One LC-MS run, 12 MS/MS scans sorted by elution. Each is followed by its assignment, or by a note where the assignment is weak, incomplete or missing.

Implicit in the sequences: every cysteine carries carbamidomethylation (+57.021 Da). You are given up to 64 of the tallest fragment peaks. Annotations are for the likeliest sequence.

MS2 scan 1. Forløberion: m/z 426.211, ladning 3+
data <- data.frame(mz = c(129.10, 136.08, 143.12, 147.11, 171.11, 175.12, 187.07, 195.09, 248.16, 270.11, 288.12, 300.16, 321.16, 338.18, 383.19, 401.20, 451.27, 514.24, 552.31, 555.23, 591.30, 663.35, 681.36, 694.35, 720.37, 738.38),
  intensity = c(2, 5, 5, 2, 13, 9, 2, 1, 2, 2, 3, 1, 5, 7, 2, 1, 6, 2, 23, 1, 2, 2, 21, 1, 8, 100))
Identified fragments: y1 = 147.11, y2 = 248.16, y5 = 591.30, b2 = 195.09, y1-H2O = 129.10, b5-H2O = 555.23, imm Y = 136.08
Assignment: GHNYTIEDVTK
Chance of being right: 0.90
Chemical formula: C55H85N15O20
Backbone bonds with an ion: 4 of 10

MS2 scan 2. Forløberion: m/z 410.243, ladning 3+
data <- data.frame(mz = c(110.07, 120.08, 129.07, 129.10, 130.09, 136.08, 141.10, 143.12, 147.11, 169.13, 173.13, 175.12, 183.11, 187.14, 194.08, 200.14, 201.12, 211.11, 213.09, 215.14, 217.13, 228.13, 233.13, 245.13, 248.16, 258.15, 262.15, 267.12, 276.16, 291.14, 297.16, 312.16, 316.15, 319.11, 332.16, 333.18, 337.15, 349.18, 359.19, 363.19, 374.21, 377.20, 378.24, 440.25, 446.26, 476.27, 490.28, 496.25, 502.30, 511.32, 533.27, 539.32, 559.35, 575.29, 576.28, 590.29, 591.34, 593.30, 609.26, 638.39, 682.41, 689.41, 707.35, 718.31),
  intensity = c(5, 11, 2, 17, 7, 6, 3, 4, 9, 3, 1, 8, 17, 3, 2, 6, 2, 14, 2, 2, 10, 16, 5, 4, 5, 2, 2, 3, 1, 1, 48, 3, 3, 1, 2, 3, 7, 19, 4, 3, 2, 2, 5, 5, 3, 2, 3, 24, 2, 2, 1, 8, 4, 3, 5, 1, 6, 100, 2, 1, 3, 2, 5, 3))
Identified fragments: y1 = 147.11, y2 = 248.16, y3 = 377.20, y4 = 490.28, y5 = 591.34, b4 = 440.25, b5 = 539.32, b6 = 638.39, y1-H2O = 129.10, y1-NH3 = 130.09, y3-H2O = 359.19, a5 = 511.32
Assignment: KPDVVVTIETK
Chance of being right: 0.90
Chemical formula: C55H97N13O18
Backbone bonds with an ion: 7 of 10

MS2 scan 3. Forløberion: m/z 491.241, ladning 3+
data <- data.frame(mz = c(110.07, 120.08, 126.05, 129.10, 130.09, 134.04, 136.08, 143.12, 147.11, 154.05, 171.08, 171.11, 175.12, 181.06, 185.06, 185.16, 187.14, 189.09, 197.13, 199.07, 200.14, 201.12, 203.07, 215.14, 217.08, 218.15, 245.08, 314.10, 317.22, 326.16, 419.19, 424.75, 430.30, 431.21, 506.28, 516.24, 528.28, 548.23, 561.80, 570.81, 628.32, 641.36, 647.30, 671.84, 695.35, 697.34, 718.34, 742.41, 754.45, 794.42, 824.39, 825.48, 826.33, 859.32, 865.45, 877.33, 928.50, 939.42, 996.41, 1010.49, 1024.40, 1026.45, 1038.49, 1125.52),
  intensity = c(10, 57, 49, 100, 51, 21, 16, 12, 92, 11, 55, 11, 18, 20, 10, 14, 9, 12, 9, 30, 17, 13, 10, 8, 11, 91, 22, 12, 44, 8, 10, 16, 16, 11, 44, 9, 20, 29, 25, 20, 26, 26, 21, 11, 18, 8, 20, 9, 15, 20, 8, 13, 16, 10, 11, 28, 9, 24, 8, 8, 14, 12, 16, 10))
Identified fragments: y1 = 147.11, y2 = 218.15, y3 = 317.22, y4 = 430.30, y7²⁺ = 424.75, y8²⁺ = 506.28, y9²⁺ = 570.81, y10²⁺ = 628.32, y11²⁺ = 671.84, b2 = 217.08, y1-H2O = 129.10, y1-NH3 = 130.09, y2-H2O = 200.14, y2-NH3 = 201.12, y9-H2O²⁺ = 561.80, b2-H2O = 199.07, b3-H2O = 314.10, b7-H2O = 877.33, b8-H2O = 1024.40, a2 = 189.09, VA-CO internal = 143.12, VA internal = 171.11, SD-H2O internal = 185.06, SD internal = 203.07, DE internal = 245.08, imm F = 120.08, imm Y = 136.08
Assignment: ESDEYRDFIVAK
Chance of being right: 0.99
Chemical formula: C65H98N16O23
Backbone bonds with an ion: 9 of 11

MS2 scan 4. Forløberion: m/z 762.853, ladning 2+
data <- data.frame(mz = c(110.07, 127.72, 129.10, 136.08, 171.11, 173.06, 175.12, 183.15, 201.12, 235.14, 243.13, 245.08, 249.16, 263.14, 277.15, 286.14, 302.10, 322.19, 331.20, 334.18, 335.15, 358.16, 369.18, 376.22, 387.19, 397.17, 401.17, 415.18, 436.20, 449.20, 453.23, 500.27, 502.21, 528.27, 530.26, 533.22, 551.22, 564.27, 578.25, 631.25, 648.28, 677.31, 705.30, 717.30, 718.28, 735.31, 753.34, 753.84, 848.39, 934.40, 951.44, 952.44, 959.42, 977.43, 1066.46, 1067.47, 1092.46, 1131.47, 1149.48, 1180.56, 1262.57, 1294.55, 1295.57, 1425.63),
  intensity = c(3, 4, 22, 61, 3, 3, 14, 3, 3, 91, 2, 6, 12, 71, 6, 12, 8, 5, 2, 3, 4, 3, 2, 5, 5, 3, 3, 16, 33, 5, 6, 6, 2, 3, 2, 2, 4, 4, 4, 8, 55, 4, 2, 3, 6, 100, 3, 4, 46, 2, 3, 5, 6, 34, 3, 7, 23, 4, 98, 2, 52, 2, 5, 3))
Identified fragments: y1 = 175.12, y2 = 335.15, y3 = 436.20, y4 = 551.22, y5 = 648.28, y6 = 735.31, y7 = 848.39, y8 = 977.43, y9 = 1092.46, y10 = 1149.48, y11 = 1262.57, y12 = 1425.63, b2 = 263.14, b3 = 376.22, b6 = 677.31, y5-NH3 = 631.25, y6-H2O = 717.30, y6-NH3 = 718.28, y8-H2O = 959.42, y10-H2O = 1131.47, b5-H2O = 530.26, a2 = 235.14, precursor-H2O²⁺ = 753.84, LG internal = 171.11, GD internal = 173.06, IS internal = 201.12, EI internal = 243.13, DE internal = 245.08, YL-CO internal = 249.16, YL internal = 277.15, LGD internal = 286.14, GDE internal = 302.10, YLG internal = 334.18, DEI internal = 358.16, SPDT internal = 401.17, LGDE internal = 415.18, YLGD internal = 449.20, imm Y = 136.08
Assignment: VYLGDEISPDTCR
Chance of being right: 0.99
Chemical formula: C64H101N17O24S
Backbone bonds with an ion: 12 of 12

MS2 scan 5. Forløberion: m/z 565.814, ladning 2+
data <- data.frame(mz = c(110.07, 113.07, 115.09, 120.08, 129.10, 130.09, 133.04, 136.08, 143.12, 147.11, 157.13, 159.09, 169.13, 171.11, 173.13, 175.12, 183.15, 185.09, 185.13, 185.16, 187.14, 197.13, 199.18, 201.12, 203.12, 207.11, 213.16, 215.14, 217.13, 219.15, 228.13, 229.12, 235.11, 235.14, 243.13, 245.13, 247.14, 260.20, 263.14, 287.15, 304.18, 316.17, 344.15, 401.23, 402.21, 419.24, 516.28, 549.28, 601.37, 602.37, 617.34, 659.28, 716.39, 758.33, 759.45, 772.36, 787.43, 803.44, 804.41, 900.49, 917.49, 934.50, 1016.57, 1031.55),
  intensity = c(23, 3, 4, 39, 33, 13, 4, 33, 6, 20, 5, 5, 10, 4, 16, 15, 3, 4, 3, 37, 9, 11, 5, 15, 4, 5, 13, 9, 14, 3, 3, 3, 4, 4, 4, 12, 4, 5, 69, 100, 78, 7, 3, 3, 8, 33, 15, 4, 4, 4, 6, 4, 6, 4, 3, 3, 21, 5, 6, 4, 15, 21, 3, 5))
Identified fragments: y1 = 147.11, y2 = 260.20, y5 = 601.37, y6 = 716.39, y7 = 787.43, y8 = 934.50, y9 = 1031.55, y9²⁺ = 516.28, b2 = 197.13, y1-H2O = 129.10, y1-NH3 = 130.09, a2 = 169.13, PFA internal = 316.17, PFADNN internal = 659.28, imm F = 120.08
Assignment: VPFADNNLIK
Chance of being right: 0.99
Chemical formula: C52H83N13O15
Backbone bonds with an ion: 7 of 9

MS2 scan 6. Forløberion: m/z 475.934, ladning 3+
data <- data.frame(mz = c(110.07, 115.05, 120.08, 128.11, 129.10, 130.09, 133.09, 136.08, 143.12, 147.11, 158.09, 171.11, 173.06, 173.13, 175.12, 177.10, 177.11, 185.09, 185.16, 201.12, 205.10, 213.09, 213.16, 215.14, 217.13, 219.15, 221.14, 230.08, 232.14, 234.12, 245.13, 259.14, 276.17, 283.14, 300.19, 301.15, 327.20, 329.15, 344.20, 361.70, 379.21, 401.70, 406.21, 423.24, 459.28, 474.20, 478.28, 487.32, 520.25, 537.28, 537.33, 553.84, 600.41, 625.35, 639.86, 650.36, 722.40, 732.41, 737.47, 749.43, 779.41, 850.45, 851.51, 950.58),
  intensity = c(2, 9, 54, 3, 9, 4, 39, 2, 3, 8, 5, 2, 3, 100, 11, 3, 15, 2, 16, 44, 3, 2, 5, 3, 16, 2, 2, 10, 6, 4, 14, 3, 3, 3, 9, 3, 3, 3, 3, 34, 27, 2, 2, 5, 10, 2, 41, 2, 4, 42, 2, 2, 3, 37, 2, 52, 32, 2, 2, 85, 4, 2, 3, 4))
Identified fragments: y1 = 147.11, y5 = 487.32, y6 = 600.41, y7 = 737.47, y8 = 851.51, y9 = 950.58, y11²⁺ = 553.84, y13²⁺ = 639.86, b2 = 205.10, y1-H2O = 129.10, y1-NH3 = 130.09, a2 = 177.10, imm H = 110.07, imm F = 120.08
Assignment: FGDGVVNHLALGVK
Chance of being right: 0.90
Chemical formula: C65H104N18O18
Backbone bonds with an ion: 9 of 13

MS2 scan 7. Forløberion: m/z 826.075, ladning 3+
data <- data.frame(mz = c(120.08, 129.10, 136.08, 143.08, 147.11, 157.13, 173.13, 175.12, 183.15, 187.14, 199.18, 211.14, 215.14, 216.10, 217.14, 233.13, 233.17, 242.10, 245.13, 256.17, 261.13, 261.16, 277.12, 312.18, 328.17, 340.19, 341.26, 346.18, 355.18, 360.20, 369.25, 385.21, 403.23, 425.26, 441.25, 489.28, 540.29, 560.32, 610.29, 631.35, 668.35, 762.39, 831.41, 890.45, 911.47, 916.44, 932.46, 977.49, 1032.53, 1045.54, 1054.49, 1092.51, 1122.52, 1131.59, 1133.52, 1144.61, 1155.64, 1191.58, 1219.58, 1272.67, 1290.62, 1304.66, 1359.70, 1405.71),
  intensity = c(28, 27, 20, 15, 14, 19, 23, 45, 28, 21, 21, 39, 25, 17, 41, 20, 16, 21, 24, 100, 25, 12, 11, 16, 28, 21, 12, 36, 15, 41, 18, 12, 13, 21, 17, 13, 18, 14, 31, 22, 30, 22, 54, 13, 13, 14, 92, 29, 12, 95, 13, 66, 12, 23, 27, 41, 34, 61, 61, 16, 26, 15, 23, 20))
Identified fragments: y1 = 175.12, y2 = 312.18, y3 = 425.26, y4 = 540.29, y5 = 668.35, y7 = 932.46, y8 = 1045.54, y9 = 1144.61, y10 = 1272.67, y11 = 1359.70, y16²⁺ = 916.44, y18²⁺ = 1054.49, b2 = 143.08, b3 = 256.17, b4 = 369.25, a4 = 341.26, imm F = 120.08, imm Y = 136.08
Assignment: AAIIFEGENGDSQVLTYQDLHR
Chance of being right: 0.99
Chemical formula: C108H166N30O37
Backbone bonds with an ion: 14 of 21
Likely interfering peptide: MITIVDSQMAASNLR (2+), giving b2 = 245.13, b3 = 346.18, y4 = 489.28, y5 = 560.32, y6 = 631.35, y7 = 762.39, y8 = 890.45, y9 = 977.49, y10 = 1092.51, y11 = 1191.58, y12 = 1304.66, y13 = 1405.71

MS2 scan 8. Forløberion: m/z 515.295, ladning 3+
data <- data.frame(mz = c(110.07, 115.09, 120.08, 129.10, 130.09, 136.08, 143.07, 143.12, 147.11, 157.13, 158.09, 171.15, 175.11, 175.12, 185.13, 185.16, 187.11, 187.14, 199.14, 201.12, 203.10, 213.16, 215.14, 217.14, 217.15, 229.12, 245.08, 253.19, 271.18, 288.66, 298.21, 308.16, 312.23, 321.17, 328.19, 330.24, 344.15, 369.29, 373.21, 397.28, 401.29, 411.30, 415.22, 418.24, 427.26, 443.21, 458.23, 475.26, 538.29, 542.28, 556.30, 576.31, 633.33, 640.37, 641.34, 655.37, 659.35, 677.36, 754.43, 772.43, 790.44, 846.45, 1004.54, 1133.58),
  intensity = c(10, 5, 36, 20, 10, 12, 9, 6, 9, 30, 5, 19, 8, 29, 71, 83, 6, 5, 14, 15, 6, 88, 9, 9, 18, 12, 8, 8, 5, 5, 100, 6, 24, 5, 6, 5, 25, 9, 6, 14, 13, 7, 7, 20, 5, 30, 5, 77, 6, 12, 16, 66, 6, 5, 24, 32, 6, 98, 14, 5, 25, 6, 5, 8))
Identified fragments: y1 = 175.12, y4 = 418.24, y5 = 475.26, y6 = 576.31, y6²⁺ = 288.66, y7 = 677.36, y8 = 790.44, y10 = 1004.54, y11 = 1133.58, b2 = 213.16, b3 = 312.23, b4 = 411.30, b6 = 655.37, b7 = 754.43, y1-NH3 = 158.09, y5-NH3 = 458.23, y7-H2O = 659.35, y8-H2O = 772.43, a2 = 185.16, VV-CO internal = 171.15, TT-CO internal = 175.11, SV internal = 187.11, IT-CO internal = 187.14, VV internal = 199.14, VE-CO internal = 201.12, TT internal = 203.10, IT internal = 215.14, VE internal = 229.12, ED internal = 245.08, VVE internal = 328.19, VED internal = 344.15, ITTG internal = 373.21, VVED internal = 443.21
Assignment: VLVVEDVITTGGSVR
Chance of being right: 0.99
Chemical formula: C67H118N18O23
Backbone bonds with an ion: 11 of 14

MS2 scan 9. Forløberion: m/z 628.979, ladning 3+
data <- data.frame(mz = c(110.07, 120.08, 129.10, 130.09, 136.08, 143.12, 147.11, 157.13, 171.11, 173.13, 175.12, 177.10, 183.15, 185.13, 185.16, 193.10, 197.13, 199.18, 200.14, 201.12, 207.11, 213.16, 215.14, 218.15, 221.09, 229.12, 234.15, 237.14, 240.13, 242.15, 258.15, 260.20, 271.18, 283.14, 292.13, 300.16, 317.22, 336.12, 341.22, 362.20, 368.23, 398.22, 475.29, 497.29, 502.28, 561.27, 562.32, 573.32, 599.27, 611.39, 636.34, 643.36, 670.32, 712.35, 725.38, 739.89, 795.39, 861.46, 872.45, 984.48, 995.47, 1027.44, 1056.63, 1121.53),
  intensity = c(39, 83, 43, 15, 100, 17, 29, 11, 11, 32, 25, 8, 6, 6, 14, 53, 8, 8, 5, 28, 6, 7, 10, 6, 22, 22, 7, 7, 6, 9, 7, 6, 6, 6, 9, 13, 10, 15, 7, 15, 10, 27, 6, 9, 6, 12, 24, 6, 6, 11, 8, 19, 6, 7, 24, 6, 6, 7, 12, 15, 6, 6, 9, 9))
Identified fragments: y1 = 147.11, y3 = 362.20, y4 = 475.29, y5 = 562.32, y6 = 725.38, y7 = 872.45, b2 = 240.13, b5 = 599.27, b6 = 712.35, y1-H2O = 129.10, y1-NH3 = 130.09, y2-NH3 = 258.15, b7-H2O = 795.39, b9-H2O = 995.47, imm F = 120.08, imm Y = 136.08
Assignment: [-17.0265]-QKTEELTEAFYSISQK
Chance of being right: 0.99
Chemical formula: C84H129N19O30
Backbone bonds with an ion: 9 of 15

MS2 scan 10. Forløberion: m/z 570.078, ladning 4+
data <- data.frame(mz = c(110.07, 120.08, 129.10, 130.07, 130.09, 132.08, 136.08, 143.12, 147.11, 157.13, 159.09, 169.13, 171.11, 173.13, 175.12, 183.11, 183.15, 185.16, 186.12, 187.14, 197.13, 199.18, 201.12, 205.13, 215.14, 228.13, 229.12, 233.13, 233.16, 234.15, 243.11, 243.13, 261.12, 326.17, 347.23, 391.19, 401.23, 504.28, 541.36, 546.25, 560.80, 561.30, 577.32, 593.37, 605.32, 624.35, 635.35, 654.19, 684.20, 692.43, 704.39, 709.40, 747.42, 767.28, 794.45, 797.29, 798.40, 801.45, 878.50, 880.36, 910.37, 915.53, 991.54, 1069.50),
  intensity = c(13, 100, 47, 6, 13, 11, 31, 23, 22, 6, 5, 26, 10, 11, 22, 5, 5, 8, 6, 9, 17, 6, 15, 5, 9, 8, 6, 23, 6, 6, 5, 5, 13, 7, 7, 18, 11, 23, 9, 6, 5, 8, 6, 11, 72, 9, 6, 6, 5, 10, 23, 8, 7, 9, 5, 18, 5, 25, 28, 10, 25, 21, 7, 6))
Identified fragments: y1 = 147.11, y3²⁺ = 187.14, y8 = 915.53, y11²⁺ = 624.35, y13²⁺ = 709.40, y15²⁺ = 794.45, b5 = 577.32, b7 = 747.42, y1-H2O = 129.10, y1-NH3 = 130.09, y7-NH3 = 801.45, y7-NH3²⁺ = 401.23, b2-NH3 = 243.11, GLG internal = 228.13, imm F = 120.08
Assignment: MKIGFIGLGIM[+15.9949]GKPMSLNLLK
Chance of being right: 0.85
Chemical formula: C104H181N25O25S3
Backbone bonds with an ion: 8 of 20

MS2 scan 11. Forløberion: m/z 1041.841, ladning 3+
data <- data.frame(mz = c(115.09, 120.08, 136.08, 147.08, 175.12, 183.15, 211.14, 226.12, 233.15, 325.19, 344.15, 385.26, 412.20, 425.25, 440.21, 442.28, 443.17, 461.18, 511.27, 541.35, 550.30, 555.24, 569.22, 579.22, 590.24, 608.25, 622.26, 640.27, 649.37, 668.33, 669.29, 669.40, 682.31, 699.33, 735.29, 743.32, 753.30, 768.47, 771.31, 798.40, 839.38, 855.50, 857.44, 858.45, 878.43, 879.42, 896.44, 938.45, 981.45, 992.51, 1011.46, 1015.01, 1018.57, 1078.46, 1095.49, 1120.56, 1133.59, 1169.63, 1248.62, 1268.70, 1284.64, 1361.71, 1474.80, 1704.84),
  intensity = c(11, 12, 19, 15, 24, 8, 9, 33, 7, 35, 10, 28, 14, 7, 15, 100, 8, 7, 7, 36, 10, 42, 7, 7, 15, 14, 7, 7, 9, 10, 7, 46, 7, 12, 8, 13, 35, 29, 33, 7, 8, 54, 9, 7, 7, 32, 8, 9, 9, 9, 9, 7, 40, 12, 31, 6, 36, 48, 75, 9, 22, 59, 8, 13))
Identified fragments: y1 = 175.12, y3 = 385.26, y4 = 442.28, y5 = 541.35, y6 = 669.40, y7 = 768.47, y8 = 855.50, y9 = 1018.57, y10 = 1133.59, y11 = 1248.62, y12 = 1361.71, y13 = 1474.80, y15 = 1704.84, y18²⁺ = 1015.01, b6 = 461.18, b7 = 608.25, b8 = 771.31, b10 = 981.45, b11 = 1095.49, y4-NH3 = 425.25, b6-H2O = 443.17, b7-H2O = 590.24, b8-H2O = 753.30, b11-NH3 = 1078.46, a8 = 743.32, PL-CO internal = 183.15, PL internal = 211.14, PQ internal = 226.12, PLN internal = 325.19, DDI internal = 344.15, PQVD internal = 440.21, PLNPQ internal = 550.30, PQVDD internal = 555.24, PLNPQV internal = 649.37, imm F = 120.08, imm Y = 136.08
Assignment: MGGSGAFYPLNPQVDDILDDYSVQVGPIR
Chance of being right: 0.99
Chemical formula: C139H211N35O45S
Backbone bonds with an ion: 18 of 28

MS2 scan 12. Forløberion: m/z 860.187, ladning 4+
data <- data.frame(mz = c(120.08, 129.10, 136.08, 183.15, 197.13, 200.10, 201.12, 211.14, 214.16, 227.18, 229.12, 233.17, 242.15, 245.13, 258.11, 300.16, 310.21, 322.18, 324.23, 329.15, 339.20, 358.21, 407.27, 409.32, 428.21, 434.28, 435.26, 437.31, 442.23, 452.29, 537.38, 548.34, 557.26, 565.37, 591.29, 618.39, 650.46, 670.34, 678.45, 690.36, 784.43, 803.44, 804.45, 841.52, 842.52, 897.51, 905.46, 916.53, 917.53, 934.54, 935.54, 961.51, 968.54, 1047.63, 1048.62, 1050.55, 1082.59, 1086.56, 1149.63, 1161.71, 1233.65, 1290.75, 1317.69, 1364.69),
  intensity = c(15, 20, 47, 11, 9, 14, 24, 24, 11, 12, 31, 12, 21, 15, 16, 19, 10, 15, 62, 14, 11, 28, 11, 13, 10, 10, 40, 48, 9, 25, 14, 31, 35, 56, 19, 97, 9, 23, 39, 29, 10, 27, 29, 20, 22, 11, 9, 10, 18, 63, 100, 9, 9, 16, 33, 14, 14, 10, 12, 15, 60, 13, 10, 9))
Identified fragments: y11 = 1317.69, y16²⁺ = 961.51, y18²⁺ = 1086.56, y1-H2O = 129.10, a2 = 233.17, imm F = 120.08, imm Y = 136.08
Assignment: IFSFDQQVVMASYIQSYIADLDKKEELEK
Chance of being right: 0.60

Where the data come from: Proteins were cut into peptides with trypsin. MS instrument: Orbitrap Exploris 480 | fragmentation: HCD.